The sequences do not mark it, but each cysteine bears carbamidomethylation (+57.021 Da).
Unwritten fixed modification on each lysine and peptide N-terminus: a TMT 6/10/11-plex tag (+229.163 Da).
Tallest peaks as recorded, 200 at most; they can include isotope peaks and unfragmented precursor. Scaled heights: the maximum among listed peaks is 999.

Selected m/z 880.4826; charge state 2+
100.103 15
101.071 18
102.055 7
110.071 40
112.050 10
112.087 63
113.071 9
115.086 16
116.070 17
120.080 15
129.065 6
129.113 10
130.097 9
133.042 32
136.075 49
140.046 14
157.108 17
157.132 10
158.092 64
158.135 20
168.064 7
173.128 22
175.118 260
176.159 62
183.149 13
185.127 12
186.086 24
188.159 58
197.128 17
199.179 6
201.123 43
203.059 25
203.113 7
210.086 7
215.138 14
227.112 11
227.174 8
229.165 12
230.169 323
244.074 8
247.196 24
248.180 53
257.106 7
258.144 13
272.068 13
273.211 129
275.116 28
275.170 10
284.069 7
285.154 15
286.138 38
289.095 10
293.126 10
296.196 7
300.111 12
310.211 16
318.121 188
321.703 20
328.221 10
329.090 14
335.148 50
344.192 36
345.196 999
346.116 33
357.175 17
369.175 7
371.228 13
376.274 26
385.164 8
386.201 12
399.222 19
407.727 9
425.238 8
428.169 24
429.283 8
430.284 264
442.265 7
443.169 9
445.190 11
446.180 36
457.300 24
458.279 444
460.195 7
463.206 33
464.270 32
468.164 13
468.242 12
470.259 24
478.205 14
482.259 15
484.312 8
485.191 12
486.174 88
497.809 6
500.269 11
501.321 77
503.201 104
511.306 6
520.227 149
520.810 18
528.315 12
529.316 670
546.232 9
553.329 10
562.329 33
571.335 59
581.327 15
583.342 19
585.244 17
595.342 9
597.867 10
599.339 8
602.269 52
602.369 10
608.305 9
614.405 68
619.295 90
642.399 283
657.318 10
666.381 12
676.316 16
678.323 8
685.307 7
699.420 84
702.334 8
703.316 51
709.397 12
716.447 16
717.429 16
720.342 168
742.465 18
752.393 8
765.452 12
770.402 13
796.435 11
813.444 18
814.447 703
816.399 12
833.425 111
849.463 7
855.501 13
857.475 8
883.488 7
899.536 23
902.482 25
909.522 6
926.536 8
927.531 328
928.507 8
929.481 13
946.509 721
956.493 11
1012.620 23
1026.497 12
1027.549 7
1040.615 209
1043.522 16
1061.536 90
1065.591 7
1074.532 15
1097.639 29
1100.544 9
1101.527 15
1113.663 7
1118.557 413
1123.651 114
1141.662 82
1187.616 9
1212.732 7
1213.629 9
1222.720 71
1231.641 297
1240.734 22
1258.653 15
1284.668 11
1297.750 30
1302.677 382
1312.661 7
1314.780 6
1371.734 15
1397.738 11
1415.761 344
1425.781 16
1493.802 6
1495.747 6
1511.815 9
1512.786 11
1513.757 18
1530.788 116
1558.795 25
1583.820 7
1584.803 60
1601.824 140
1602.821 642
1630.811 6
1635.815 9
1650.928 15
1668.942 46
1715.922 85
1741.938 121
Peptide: DIALGDLITVGQCR (prob. 99%)
Mods: only the fixed ones
Calculated mass: 1758.9501 Da
Explained intensity: 74%
Backbone bonds with an ion: 13 of 13
Source protein: Small ribosomal subunit protein uS17 (NEMVEDRAFT_v1g239074, A7RL80)
Protein positions: 117-130
Protein's organism: Nematostella vectensis
Fragment matches: y1 +R 175.118, y2 +C 335.148, y3 +Q 463.206, y4 +G 520.227, y5 +V 619.295, y6 +T 720.342, y7 +I 833.425, y8 +L 946.509, y9 +D 1061.536, y10 +G 1118.557, y11 +L 1231.641, y12 +A 1302.677, y13 +I 1415.761, b1 +D 345.196, b2 +I 458.279, b3 +A 529.316, b4 +L 642.399, b5 +G 699.420, b6 +D 814.447, b7 +L 927.531, b8 +I 1040.615, b9 +T 1141.662, b10 +V 1240.734, b11 +G 1297.750, y1-H2O 157.108, y1-NH3 158.092, y2-NH3 318.121, y3-NH3 446.180, y4-NH3 503.201, y5-NH3 602.269, y6-H2O 702.334, y6-NH3 703.316, y7-NH3 816.399, y8-H2O 928.507, y8-NH3 929.481, y9-H2O 1043.522, y10-H2O 1100.544, y10-NH3 1101.527, y11-H2O 1213.629, y12-H2O 1284.668, b3-H2O 511.306, b6-H2O 796.435, b7-H2O 909.522, b9-H2O 1123.651, b10-H2O 1222.720, a2 430.284, a3 501.321, a4 614.405, a7 899.536, a8 1012.620, a9 1113.663, a10 1212.732, int IA-CO 157.132, int TV-CO 173.128, int IA 185.127, int GQ 186.086, int IT-H2O 197.128, int LI-CO 199.179, int TV 201.123, int IT 215.138, int LI 227.174, int TVG 258.144, int VGQ 285.154, int LGD 286.138, int QC 289.095, int LIT-H2O 310.211, int LIT 328.221, int GQC 346.116, int ALGD 357.175, int ITVG 371.228, int TVGQ 386.201, int LGDL 399.222, imm. Q 101.071, imm. R-NH3 112.087, imm. R 129.113, imm. C(cam) 133.042, cleaved tag 230.169

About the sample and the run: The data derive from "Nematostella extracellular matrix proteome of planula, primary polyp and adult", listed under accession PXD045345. This sample is of Nematostella vectensis origin. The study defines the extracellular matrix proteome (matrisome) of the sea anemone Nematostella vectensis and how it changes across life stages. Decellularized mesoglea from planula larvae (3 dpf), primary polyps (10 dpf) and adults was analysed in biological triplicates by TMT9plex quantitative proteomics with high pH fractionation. Recorded for this sample: material: decellularized mesoglea (extracellular matrix). Peptides were produced with trypsin as the protease. Data acquired on Q Exactive.